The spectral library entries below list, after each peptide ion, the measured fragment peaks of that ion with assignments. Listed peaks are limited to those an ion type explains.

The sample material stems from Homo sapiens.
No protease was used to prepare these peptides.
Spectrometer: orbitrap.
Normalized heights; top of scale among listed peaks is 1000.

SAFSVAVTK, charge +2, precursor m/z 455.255
(72.08 302) immonium V
(74.06 159) immonium T
(84.08 113) immonium K-NH3
(120.08 1000) immonium F
(129.10 214) y1-H2O
(130.09 29) y1-NH3
(131.08 971) a2
(147.11 54) y1
(159.08 577) b2
(207.11 51) int FS-CO
(230.15 29) y2-H2O
(235.11 57) int FS
(248.16 196) y2
(258.15 126) int SVA
(347.23 46) y3
(357.21 30) int SVAV
(405.21 62) int AFSV
(418.27 143) y4
(517.34 181) y5
(604.37 537) y6
(751.44 402) y7
Probability correct: 99%

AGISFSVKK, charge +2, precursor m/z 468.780
(72.08 205) immonium V
(84.08 88) immonium K-NH3
(86.10 1000) immonium L/I
(101.07 15) a2
(120.08 33) immonium F
(129.07 51) b2
(129.10 244) y1-H2O
(130.09 27) y1-NH3
(143.12 109) int GI-CO
(147.11 76) y1
(171.11 21) int GI
(173.13 22) int IS-CO
(201.12 19) int IS
(228.17 12) int VK
(242.15 35) b3
(275.21 38) y2
(322.14 13) int SFS
(348.21 33) y6 2+
(374.27 13) y3
(461.31 49) y4
(608.38 125) y5
(695.41 509) y6
(808.50 70) y7
(936.55 244) prec
Probability correct: 99%

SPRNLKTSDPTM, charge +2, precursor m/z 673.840
(251.11 30) y2
(348.16 190) y3
(491.26 10) b9-H2O 2+
(568.32 13) b5
(696.42 52) b6
(884.49 13) b8
(981.51 30) b9-H2O
(999.52 530) b9
(1096.57 22) b10
(1179.62 28) b11-H2O
(1197.63 108) b11
(1346.68 1000) prec
Probability correct: 99%

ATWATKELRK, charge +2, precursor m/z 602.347
(84.08 23) immonium K-NH3
(86.10 15) immonium L/I
(129.10 59) y1-H2O
(145.10 28) a2
(159.09 99) immonium W
(173.09 18) b2
(341.16 70) b3-H2O
(359.17 27) b3
(416.30 20) y3
(566.83 22) y9 2+
(673.44 25) y5
(774.48 38) y6
(845.52 128) y7
(1031.60 240) y8
(1203.69 1000) prec
Probability correct: 99%

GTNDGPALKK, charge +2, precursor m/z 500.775
(70.07 186) immonium P
(84.08 201) immonium K-NH3
(86.10 66) immonium L/I
(88.04 33) immonium D
(129.10 437) y1-H2O
(130.09 128) y1-NH3
(141.07 121) b2-H2O
(147.11 364) y1
(159.08 277) b2
(255.11 53) b3-H2O
(257.20 23) y2-H2O
(275.21 153) y2
(307.20 24) y6 2+
(339.20 62) int GPAL
(388.15 52) b4
(388.29 30) y3
(472.27 59) y9 2+
(556.38 108) y5
(613.40 634) y6
(710.42 70) y7-H2O
(728.43 364) y7
(825.44 183) y8-NH3
(842.48 911) y8
(1000.55 1000) prec
Probability correct: 99%

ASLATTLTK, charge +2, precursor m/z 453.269
(74.06 123) immonium T
(84.08 126) immonium K-NH3
(86.10 1000) immonium L/I
(129.10 189) y1-H2O
(130.09 34) y1-NH3
(145.10 236) int AT-CO
(147.11 63) y1
(157.13 43) int LA-CO
(159.08 258) b2
(173.09 184) int AT
(173.13 235) int SL-CO
(185.13 81) int LA
(201.12 103) int SL
(203.10 27) int TT
(248.16 104) y2
(254.15 197) b3-H2O
(272.16 51) b3
(361.25 30) y3
(387.22 19) int LATT
(462.29 65) y4
(563.34 349) y5
(616.37 87) y6-H2O
(634.38 708) y6
(729.45 56) y7-H2O
(747.46 191) y7
Probability correct: 99%